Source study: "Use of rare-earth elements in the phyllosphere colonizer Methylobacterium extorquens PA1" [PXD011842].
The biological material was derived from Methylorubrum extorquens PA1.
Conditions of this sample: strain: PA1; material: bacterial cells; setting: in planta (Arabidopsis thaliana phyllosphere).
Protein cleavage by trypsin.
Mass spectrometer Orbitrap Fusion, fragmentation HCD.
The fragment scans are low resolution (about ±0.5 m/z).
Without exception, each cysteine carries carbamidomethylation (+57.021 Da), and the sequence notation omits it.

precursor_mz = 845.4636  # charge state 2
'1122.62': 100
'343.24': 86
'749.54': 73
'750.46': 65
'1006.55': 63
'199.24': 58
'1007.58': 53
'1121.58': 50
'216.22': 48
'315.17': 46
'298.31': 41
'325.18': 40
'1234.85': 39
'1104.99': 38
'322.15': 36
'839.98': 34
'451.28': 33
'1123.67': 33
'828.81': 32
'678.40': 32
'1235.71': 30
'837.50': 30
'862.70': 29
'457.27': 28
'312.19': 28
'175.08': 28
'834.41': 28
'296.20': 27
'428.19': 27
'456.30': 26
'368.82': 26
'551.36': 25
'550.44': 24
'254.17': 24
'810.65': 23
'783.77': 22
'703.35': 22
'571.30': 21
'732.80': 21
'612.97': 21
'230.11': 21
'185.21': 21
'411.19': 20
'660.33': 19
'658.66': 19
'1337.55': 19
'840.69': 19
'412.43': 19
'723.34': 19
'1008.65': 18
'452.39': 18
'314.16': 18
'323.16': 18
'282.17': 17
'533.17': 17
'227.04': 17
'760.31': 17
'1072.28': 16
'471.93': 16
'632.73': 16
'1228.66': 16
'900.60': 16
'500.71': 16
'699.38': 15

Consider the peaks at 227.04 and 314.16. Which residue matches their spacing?
Gap 87.12: serine (S), residue mass 87.03.

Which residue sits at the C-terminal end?
Arginine, R.

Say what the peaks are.
175.08 -> y1; 322.15 -> y2; 451.28 -> y3; 550.44 -> y4; 678.40 -> y5; 749.54 -> y6; 862.70 -> y7; 1006.55 -> y9; 1121.58 -> y10; 1234.85 -> y11; 227.04 -> b2; 314.16 -> b3; 456.30 -> b5; 660.33 -> y5-H2O; 296.20 -> b3-H2O; 551.36 -> b6-H2O; 1122.62 -> b12-H2O; 199.24 -> a2; 428.19 -> a5; 723.34 -> b8-H2O or y14-H2O^2; 1123.67 -> b12-H2O isotope; 1235.71 -> y11 isotope

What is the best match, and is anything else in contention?
LLSAALDGSLAQVEFR (very high)

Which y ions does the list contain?
y1, y2, y3, y4, y5, y6, y7, y9, y10 and y11.

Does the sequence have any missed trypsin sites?
Missed sites: 0.

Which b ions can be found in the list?
b2, b3 and b5.

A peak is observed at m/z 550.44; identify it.
The ion at m/z 550.44 is y4, corresponding to the last 4 residues (VEFR), charge 1+.